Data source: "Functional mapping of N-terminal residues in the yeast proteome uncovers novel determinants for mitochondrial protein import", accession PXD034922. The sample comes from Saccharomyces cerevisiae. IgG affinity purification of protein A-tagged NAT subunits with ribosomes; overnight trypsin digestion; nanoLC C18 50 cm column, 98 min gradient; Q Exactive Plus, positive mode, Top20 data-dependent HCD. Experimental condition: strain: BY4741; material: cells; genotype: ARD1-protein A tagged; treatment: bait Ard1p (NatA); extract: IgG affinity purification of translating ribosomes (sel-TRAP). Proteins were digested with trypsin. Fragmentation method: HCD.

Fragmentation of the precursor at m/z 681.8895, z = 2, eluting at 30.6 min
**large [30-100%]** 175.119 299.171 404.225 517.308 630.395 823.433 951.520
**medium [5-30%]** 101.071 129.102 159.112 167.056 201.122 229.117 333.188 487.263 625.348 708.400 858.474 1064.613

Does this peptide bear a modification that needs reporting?
No reportable modification.

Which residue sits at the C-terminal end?
Arginine, R.

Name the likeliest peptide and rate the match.
LGQLKDASIVYR 99%

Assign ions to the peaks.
{"immonium Q": 101.071, "y1": 175.119, "internal-SI": 201.122, "b3": 299.171, "y11(2+)": 625.348, "y6": 708.400, "y7": 823.433, "y8": 951.520, "y9": 1064.613}